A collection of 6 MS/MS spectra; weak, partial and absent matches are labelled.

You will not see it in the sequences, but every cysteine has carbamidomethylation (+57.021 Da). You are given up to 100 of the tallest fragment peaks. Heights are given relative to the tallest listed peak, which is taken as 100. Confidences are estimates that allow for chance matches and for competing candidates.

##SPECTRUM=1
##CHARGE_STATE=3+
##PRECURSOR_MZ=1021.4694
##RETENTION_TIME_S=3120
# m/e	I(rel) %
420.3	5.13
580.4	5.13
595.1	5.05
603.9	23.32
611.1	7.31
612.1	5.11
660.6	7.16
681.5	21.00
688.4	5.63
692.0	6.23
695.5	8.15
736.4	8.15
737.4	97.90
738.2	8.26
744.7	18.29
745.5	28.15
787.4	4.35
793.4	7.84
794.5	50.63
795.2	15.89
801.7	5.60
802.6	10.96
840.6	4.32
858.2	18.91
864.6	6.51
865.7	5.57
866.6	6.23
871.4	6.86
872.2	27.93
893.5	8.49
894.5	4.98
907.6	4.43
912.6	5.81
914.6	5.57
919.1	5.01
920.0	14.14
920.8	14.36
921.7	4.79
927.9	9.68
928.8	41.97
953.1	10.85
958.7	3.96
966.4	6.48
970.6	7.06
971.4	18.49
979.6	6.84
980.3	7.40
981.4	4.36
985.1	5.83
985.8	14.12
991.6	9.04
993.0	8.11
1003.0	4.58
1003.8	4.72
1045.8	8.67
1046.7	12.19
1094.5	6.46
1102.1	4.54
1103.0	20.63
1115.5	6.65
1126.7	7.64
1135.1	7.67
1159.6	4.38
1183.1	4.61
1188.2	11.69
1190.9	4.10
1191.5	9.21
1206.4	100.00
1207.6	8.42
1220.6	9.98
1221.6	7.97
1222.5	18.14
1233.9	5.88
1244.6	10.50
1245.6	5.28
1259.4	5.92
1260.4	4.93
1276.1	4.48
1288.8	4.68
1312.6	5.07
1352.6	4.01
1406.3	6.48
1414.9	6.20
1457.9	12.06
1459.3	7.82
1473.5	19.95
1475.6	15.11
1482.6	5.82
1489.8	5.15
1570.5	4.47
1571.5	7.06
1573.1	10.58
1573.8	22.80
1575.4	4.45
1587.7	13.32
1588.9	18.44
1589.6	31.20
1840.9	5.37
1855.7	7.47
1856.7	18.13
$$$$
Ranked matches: none found

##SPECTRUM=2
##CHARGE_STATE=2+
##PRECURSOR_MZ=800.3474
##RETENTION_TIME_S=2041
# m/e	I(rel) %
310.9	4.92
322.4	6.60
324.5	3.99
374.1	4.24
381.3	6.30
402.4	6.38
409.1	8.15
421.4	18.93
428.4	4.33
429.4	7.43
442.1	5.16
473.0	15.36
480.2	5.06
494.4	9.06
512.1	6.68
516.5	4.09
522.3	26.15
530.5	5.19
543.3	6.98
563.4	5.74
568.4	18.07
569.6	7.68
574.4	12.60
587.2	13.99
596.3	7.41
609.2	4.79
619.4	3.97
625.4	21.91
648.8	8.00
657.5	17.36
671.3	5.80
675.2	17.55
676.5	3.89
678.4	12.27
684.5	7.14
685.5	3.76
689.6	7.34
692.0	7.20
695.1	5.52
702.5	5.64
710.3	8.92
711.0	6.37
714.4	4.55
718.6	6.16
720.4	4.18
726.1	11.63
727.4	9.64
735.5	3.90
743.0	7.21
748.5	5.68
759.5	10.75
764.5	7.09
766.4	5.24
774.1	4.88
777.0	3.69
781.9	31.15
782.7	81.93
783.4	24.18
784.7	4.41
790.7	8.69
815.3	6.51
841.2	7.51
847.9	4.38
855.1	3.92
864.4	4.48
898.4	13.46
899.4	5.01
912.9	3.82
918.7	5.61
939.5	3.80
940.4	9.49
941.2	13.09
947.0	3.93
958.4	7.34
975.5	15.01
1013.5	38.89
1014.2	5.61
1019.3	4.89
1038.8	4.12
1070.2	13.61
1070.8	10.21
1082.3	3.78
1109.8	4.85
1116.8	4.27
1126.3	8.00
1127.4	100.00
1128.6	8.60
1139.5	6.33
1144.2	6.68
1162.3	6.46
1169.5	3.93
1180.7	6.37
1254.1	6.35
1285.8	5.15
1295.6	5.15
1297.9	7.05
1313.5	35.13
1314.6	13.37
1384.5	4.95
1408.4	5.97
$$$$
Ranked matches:
* NTAWNN[Deamidated]GDTGFVM[Oxidation]R, secure, 99%
Peak annotations: 322.4 is y2 +M[Oxidation]R, 568.4 is y4 +FV, 625.4 is y5 +G, 726.1 is y6 +T, 898.4 is y8 +GD, 1013.5 is y9 +N[Deamidated], 1127.4 is y10 +N, 1313.5 is y11 +W, 657.5 is y11(2+), 1384.5 is y12 +A, 473.0 is b4, 587.2 is b5 +N, 702.5 is b6 +N[Deamidated], 759.5 is b7 +G, 975.5 is b9 +DT, 1295.6 is y11-18, 958.4 is b9-17, 421.4 is y3 or y7(2+), 569.6 is y4 13C, 899.4 is y8 13C, 1314.6 is y11 13C

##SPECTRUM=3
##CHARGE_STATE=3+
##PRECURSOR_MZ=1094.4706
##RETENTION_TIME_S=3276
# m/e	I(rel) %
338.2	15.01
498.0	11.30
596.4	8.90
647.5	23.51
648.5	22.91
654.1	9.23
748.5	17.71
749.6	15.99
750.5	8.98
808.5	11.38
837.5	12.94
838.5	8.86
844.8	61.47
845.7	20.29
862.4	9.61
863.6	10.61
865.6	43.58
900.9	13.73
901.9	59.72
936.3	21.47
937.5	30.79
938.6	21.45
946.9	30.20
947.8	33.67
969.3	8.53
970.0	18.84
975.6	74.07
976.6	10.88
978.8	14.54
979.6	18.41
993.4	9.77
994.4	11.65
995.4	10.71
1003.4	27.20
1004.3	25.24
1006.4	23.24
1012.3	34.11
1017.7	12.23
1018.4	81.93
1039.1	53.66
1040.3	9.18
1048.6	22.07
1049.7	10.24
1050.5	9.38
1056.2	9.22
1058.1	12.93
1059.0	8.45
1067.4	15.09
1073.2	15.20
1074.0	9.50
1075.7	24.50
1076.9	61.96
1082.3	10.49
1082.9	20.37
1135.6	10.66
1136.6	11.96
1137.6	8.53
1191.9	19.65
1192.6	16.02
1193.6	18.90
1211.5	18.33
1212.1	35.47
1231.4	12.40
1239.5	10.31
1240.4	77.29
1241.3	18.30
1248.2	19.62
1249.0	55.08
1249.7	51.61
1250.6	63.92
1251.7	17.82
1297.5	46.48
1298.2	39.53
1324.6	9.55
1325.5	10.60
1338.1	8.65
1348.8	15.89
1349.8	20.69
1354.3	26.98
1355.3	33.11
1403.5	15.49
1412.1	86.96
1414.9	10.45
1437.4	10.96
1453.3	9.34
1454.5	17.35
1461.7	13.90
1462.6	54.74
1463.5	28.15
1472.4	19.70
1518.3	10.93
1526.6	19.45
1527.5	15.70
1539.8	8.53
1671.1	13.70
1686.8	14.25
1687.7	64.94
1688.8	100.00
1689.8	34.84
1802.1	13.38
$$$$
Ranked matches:
* DIETNN[Deamidated]N[Deamidated]GPFTALYNYM[Oxidation]NSGHVQTEDYR, outside chance, 25%
* DIETN[Deamidated]NN[Deamidated]GPFTALYNYM[Oxidation]NSGHVQTEDYR, outside chance, 20%
* DIETNNN[Deamidated]GPFTALYNYM[Oxidation]NSGHVQ[Deamidated]TEDYR, outside chance, 15%
* DIETNNN[Deamidated]GPFTALYNYM[Oxidation]N[Deamidated]SGHVQTEDYR, outside chance, 5%
* something else, outside chance, 35%
Peak annotations, assuming the first: 338.2 is y2 +YR, 596.4 is y10(2+), 946.9 is y15(2+), 1003.4 is y16(2+) +L, 1039.1 is y17(2+) +A, 1211.5 is y20(2+) +PFT, 1240.4 is y21(2+) +G, 1297.5 is y22(2+) +N[Deamidated], 1355.3 is y23(2+) +N[Deamidated], 1412.1 is y24(2+) +N, 1462.6 is y25(2+) +T, 975.6 is y25(3+), 1018.4 is y26(3+) +E, 808.5 is y13(2+) or y20(3+), 865.6 is y14(2+) or y22(3+)

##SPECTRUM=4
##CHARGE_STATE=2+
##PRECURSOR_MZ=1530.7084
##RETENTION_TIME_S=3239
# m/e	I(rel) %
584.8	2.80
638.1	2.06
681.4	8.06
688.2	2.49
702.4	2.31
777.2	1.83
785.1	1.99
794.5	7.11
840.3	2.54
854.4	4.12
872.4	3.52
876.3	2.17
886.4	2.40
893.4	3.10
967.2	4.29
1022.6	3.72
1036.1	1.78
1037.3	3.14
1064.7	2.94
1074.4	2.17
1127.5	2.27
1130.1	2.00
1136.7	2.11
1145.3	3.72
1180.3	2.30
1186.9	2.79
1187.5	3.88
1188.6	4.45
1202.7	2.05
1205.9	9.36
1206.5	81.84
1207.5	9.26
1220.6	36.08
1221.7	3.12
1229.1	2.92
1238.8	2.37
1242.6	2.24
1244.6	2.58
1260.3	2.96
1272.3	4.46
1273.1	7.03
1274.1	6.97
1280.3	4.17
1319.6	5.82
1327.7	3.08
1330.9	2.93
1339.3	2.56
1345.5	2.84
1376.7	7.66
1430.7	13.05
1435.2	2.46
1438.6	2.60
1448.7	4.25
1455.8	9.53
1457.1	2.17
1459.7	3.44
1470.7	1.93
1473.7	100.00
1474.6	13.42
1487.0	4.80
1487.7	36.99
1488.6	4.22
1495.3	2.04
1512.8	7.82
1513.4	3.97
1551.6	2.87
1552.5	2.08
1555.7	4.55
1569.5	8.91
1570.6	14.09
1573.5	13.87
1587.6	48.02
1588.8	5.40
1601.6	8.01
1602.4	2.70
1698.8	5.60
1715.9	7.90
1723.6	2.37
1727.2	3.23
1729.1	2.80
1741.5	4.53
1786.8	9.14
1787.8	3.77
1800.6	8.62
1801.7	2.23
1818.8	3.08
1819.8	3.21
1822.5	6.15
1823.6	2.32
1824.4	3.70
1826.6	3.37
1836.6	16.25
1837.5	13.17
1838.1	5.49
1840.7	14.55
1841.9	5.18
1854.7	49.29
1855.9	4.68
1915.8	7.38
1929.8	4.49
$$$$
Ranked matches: no confident match

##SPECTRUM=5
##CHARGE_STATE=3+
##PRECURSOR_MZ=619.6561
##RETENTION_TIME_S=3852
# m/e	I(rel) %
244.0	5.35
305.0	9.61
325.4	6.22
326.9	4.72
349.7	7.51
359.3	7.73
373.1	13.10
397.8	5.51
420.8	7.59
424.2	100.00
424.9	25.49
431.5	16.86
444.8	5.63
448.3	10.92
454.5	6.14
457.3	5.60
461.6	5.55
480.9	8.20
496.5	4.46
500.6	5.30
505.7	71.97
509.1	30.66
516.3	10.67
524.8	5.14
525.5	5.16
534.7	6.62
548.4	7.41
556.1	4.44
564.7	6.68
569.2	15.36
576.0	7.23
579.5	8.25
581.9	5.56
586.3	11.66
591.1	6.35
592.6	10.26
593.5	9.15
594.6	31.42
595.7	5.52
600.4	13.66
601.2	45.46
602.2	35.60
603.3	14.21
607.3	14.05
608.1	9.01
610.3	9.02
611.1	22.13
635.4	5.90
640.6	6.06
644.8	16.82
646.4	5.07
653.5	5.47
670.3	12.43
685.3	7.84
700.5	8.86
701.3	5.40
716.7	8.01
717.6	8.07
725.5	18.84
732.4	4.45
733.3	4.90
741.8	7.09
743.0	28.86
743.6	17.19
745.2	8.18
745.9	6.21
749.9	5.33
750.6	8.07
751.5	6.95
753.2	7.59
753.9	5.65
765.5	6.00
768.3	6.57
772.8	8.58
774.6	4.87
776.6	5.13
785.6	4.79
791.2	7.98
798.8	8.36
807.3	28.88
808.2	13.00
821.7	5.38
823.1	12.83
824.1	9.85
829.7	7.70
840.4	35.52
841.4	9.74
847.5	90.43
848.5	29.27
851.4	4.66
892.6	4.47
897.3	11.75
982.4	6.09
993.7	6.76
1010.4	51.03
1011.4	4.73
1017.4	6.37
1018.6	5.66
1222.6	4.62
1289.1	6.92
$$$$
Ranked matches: unidentified

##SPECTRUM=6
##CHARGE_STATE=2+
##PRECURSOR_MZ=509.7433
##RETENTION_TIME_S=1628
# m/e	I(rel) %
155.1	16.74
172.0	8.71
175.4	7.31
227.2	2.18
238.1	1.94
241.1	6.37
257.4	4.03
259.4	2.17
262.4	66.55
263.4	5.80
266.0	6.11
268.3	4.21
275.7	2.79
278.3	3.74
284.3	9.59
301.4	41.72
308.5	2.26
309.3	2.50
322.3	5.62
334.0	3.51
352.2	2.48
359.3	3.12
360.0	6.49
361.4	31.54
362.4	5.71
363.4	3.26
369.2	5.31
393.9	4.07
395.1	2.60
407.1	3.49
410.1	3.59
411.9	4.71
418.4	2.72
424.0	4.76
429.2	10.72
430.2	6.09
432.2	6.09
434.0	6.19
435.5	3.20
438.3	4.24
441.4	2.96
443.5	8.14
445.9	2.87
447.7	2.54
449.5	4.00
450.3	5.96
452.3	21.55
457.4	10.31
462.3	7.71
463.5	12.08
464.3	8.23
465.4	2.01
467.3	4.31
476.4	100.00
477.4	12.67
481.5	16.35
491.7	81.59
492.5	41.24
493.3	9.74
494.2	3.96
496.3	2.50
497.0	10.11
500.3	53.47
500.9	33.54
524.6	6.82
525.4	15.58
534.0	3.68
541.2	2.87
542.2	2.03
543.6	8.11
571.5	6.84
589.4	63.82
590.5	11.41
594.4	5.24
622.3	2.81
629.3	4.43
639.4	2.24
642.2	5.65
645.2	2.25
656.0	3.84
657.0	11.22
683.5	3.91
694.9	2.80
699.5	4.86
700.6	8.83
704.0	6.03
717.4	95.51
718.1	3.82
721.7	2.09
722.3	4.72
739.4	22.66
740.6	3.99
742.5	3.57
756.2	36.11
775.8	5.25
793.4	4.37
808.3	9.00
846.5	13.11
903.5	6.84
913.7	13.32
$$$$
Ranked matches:
* N[Deamidated]GEQLDVSR, probable, 90%
Peak annotations: 262.4 is y2 +SR, 361.4 is y3 +V, 476.4 is y4 +D, 589.4 is y5 +L, 717.4 is y6 +Q, 846.5 is y7 +E, 903.5 is y8 +G, 452.3 is y8(2+), 543.6 is b5, 571.5 is y5-18, 699.5 is y6-18, 700.6 is y6-17, 443.5 is y8-18(2+), 155.1 is b2-18, 284.3 is b3-18, 525.4 is b5-18, 739.4 is b7-18, 500.3 is precursor-18(2+), 362.4 is y3 13C, 477.4 is y4 13C, 590.5 is y5 13C, 740.6 is b7-18 13C

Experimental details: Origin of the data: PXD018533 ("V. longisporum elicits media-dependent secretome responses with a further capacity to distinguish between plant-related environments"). The sample material stems from Verticillium longisporum. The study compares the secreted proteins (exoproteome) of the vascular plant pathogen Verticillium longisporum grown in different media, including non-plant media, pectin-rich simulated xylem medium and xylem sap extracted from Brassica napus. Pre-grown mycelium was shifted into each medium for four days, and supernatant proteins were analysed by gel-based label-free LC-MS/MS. Sample details: strain: Vl43; material: culture supernatant (exoproteome); medium: simulated xylem medium; time: 4 days in test medium after 4 days pre-culture. Enzymatic digestion was performed using trypsin. Acquisition: CID on LTQ Orbitrap Velos. Fragment masses are of low resolution, good to about 0.5 m/z.